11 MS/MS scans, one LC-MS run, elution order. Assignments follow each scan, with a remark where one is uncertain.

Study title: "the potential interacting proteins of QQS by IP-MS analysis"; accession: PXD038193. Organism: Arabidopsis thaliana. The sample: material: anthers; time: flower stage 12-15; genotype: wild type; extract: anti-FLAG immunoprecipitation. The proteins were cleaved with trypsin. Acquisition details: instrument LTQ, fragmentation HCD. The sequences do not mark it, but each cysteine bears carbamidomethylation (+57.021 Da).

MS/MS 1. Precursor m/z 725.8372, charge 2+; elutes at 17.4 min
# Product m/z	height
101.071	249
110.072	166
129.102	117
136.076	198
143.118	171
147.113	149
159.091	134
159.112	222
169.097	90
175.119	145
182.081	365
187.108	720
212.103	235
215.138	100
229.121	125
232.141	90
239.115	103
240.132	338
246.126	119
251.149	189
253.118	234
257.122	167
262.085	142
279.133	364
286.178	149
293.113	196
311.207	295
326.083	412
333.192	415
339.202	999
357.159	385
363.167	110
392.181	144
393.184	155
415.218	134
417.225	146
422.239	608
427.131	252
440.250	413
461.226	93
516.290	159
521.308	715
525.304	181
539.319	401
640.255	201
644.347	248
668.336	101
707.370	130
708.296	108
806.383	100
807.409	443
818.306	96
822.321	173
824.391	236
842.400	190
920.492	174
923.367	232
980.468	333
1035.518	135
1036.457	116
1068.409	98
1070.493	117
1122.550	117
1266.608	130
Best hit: IHTTSQSSPMQAY
Confidence: 0.90
Molecular formula: C61H95N17O22S
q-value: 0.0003
Neutral mass: 1449.660 Da
Cleavage: one end was not made by the enzyme
Order not fixed by the main ion series: I1-H2, T3-Q6, P9-M10
Peak labels: 182.08 (y1), 253.12 (y2), 251.15 (b2), 668.34 (b6), 842.40 (b8), 1070.49 (b10), 363.17 (y3-H2O), 824.39 (b8-H2O), 461.23 (b9-H2O++), 101.07 (Imm-Q), 110.07 (Imm-H), 136.08 (Imm-Y)

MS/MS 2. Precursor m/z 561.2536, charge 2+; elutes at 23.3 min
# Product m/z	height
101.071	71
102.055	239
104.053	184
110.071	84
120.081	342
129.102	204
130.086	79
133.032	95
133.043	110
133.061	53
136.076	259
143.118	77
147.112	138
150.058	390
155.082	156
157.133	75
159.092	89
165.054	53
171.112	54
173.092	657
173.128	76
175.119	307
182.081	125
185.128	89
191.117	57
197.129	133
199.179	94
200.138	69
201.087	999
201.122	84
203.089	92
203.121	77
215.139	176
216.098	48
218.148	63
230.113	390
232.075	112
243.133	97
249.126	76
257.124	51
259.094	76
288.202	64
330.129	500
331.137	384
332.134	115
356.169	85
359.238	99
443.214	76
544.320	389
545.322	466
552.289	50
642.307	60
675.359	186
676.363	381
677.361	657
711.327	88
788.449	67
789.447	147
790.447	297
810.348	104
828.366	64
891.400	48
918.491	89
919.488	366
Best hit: IAEEAGACAVM
Confidence: 0.80
Alternatives: none of these (0.20)
Neutral mass: 1120.493 Da
Peak labels: 150.06 (y1), 249.13 (y2), 185.13 (b2), 443.21 (b4), 642.31 (b7), 157.13 (a2), 102.06 (Imm-E), 104.05 (Imm-M), 133.04 (Imm-C(cam))

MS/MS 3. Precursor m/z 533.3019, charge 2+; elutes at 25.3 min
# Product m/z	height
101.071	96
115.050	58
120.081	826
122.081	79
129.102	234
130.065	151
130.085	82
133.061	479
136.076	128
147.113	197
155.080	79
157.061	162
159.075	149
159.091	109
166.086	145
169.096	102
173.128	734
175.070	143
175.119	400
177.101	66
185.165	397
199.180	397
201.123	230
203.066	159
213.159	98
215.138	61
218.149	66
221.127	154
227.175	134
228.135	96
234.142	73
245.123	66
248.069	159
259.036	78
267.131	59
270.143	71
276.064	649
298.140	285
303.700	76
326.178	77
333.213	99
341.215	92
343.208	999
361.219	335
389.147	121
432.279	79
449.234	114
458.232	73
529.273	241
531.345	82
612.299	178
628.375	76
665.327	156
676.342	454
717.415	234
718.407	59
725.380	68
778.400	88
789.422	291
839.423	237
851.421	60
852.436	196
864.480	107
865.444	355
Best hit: LLNLYGSSAK
Confidence: 0.98
Molecular formula: C48H80N12O15
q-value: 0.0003
Neutral mass: 1064.589 Da
Cleavage: one end was not made by the enzyme
Order not fixed by the main ion series: G6-S8
Peak labels: 147.11 (y1), 218.15 (y2), 449.23 (y5), 612.30 (y6), 725.38 (y7), 839.42 (y8), 227.18 (b2), 341.22 (b3), 129.10 (y1-H2O), 130.09 (y1-NH3), 201.12 (y2-NH3), 298.14 (y6-NH3++), 199.18 (a2), 136.08 (Imm-Y)

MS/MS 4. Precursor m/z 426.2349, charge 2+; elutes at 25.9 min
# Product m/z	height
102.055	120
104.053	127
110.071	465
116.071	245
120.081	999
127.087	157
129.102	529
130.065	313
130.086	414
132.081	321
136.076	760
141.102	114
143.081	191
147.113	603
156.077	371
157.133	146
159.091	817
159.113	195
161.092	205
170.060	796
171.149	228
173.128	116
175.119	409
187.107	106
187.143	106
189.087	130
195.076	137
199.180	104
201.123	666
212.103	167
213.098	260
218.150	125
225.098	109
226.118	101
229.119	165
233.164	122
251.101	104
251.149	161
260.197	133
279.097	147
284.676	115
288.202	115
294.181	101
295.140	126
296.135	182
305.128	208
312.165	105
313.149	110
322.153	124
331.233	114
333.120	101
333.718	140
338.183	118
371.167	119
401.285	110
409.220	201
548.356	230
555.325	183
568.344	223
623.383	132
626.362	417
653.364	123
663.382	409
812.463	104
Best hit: STDFILR
Confidence: 0.75
Alternatives: none of these (0.25)
Neutral mass: 850.455 Da
Peak labels: 175.12 (y1), 288.20 (y2), 401.29 (y3), 548.36 (y4), 663.38 (y5), 189.09 (b2), 161.09 (a2), 120.08 (Imm-F)

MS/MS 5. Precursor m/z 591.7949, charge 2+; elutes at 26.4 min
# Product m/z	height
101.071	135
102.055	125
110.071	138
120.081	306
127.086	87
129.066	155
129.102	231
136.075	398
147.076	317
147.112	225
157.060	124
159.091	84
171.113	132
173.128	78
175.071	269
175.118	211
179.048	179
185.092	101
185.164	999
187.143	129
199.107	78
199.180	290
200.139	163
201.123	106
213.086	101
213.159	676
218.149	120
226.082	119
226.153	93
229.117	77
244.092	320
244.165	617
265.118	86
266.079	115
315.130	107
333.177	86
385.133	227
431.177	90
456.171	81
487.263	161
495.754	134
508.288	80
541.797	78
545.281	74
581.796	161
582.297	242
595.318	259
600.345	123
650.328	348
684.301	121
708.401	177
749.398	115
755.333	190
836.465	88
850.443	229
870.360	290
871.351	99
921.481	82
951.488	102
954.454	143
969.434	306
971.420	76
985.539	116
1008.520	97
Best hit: SSSATVYGWPK
Confidence: 0.99
Molecular formula: C54H79N13O17
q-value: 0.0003
Neutral mass: 1181.575 Da
Cleavage: one end was not made by the enzyme
Order not fixed by the main ion series: G8-W9
Peak labels: 147.11 (y1), 244.17 (y2), 487.26 (y4), 650.33 (y5), 749.40 (y6), 850.44 (y7), 921.48 (y8), 1008.52 (y9), 175.07 (b2), 129.10 (y1-H2O), 226.15 (y2-H2O), 495.75 (y9-H2O++), 157.06 (b2-H2O), 244.09 (b3-H2O), 315.13 (b4-H2O), 147.08 (a2), 136.08 (Imm-Y), 159.09 (Imm-W)

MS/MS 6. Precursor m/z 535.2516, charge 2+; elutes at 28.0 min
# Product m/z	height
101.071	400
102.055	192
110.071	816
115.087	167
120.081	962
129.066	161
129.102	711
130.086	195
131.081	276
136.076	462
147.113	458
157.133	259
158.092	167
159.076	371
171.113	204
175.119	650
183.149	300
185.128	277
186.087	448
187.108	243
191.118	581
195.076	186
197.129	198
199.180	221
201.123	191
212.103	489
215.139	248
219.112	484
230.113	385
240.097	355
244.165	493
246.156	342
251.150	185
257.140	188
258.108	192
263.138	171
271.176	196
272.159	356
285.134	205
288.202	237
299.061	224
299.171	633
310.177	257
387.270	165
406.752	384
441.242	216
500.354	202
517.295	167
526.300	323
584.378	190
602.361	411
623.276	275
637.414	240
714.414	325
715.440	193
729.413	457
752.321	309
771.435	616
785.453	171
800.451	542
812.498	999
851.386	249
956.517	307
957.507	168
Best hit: AFVEFDDAR
Confidence: 0.80
Alternatives: none of these (0.20)
Neutral mass: 1068.489 Da
Peak labels: 175.12 (y1), 246.16 (y2), 623.28 (y5), 752.32 (y6), 851.39 (y7), 219.11 (b2), 158.09 (y1-NH3), 191.12 (a2), 102.06 (Imm-E), 120.08 (Imm-F)

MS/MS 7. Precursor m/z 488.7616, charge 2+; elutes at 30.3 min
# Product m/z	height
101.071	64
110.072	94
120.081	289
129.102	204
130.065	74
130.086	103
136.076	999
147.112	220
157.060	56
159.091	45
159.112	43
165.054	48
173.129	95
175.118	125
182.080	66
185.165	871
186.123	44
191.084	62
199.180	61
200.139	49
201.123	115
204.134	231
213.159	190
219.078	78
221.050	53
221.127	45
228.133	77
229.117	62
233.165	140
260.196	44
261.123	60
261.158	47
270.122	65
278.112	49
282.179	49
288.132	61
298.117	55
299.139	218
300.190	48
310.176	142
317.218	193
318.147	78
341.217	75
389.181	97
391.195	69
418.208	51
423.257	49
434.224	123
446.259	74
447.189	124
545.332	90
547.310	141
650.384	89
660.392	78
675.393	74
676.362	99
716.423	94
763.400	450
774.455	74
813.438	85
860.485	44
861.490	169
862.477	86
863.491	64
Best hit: EWILTEGK as its M+1 isotope
Confidence: 0.90
Molecular formula: C45H70N10O14
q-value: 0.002
Neutral mass: 975.509 Da (M+1 peak)
Order not fixed by the main ion series: E1-W2, T5-E6
Peak labels: 147.11 (y1), 204.13 (y2), 434.22 (y4), 547.31 (y5), 660.39 (y6), 129.10 (y1-H2O), 130.09 (y1-NH3), 186.12 (y2-H2O), 298.12 (b2-H2O), 288.13 (a2), 159.09 (Imm-W)

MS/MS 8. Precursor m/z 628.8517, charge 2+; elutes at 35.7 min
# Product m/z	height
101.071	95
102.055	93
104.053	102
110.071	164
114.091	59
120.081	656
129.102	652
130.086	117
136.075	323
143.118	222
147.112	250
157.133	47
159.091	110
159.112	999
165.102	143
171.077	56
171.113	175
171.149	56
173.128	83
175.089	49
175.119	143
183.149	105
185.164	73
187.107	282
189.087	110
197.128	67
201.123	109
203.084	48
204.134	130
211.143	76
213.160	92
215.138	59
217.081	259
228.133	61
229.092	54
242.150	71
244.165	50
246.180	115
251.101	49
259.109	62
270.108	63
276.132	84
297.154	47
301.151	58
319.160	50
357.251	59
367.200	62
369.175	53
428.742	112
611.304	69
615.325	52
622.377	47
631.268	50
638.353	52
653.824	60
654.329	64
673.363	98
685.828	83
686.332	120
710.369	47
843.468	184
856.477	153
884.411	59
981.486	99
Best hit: GLGSVGLAVAEGAR
Confidence: 0.75
Alternatives: none of these (0.25)
Neutral mass: 1255.689 Da
Peak labels: 175.12 (y1), 673.36 (y7), 843.47 (y9), 171.11 (b2), 228.13 (b3), 297.15 (b4-H2O), 143.12 (a2), 102.06 (Imm-E)

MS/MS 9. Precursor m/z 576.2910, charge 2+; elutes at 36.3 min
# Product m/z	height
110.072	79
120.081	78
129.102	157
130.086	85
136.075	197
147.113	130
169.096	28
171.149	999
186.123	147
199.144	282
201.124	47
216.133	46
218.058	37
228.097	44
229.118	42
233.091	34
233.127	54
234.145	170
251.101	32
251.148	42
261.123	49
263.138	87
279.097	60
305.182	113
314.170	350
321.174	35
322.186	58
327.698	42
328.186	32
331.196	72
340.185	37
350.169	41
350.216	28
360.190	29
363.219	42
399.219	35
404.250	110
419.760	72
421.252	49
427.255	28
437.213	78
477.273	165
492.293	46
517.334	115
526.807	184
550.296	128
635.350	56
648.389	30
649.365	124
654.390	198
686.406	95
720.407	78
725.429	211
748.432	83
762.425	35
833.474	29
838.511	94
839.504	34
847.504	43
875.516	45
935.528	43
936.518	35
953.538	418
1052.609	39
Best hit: GCTFPEILSK
Confidence: 0.80
Alternatives: none of these (0.20)
Neutral mass: 1150.567 Da
Peak labels: 147.11 (y1), 234.15 (y2), 686.41 (y6), 833.47 (y7), 218.06 (b2), 129.10 (y1-H2O), 130.09 (y1-NH3), 216.13 (y2-H2O), 120.08 (Imm-F)

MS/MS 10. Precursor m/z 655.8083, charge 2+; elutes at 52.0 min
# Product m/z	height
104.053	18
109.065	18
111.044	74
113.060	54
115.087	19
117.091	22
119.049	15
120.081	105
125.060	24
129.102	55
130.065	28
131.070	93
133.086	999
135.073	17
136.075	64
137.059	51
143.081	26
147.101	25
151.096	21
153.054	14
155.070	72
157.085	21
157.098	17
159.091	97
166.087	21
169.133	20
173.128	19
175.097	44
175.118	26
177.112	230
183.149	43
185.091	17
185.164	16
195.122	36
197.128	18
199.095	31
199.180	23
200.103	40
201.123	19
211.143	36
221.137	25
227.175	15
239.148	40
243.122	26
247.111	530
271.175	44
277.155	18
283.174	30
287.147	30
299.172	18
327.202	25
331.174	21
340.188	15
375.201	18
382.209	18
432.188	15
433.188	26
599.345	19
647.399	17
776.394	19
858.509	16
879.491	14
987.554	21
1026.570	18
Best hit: AAGVSIESYWPM
Confidence: 0.45
Alternatives: none of these (0.55)
Neutral mass: 1309.602 Da
Peak labels: 247.11 (y2), 433.19 (y3), 143.08 (b2), 200.10 (b3), 299.17 (b4), 115.09 (a2), 271.18 (a4), 104.05 (Imm-M), 136.08 (Imm-Y), 159.09 (Imm-W)

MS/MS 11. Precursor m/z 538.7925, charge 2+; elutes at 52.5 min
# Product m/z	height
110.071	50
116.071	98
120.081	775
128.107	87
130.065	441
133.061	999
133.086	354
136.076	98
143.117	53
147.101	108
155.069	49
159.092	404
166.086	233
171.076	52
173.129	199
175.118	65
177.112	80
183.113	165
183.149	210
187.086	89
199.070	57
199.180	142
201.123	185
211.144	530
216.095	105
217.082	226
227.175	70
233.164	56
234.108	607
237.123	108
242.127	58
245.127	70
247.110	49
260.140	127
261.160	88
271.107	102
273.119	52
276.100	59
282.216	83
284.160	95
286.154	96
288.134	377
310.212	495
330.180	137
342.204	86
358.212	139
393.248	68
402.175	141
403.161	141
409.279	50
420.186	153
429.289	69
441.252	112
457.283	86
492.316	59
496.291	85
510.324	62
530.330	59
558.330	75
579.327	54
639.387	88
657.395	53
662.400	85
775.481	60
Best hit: VTFPLVWTN
Confidence: 0.99
Molecular formula: C53H77N11O13
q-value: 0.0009
Neutral mass: 1075.570 Da
Cleavage: one end was not made by the enzyme
Order not fixed by the main ion series: V1-T2, F3-L5
Peak labels: 133.06 (y1), 234.11 (y2), 420.19 (y3), 201.12 (b2), 558.33 (b5), 657.40 (b6), 216.10 (y2-H2O), 217.08 (y2-NH3), 402.18 (y3-H2O), 403.16 (y3-NH3), 183.11 (b2-H2O), 330.18 (b3-H2O), 639.39 (b6-H2O), 173.13 (a2), 530.33 (a5), 183.15 (internal PL-CO), 211.14 (internal PL), 245.13 (internal FP), 260.14 (internal WT-CO), 286.15 (internal VW), 288.13 (internal WT), 310.21 (internal PLV), 358.21 (internal FPL), 457.28 (internal FPLV), 496.29 (internal PLVW), 120.08 (Imm-F), 159.09 (Imm-W)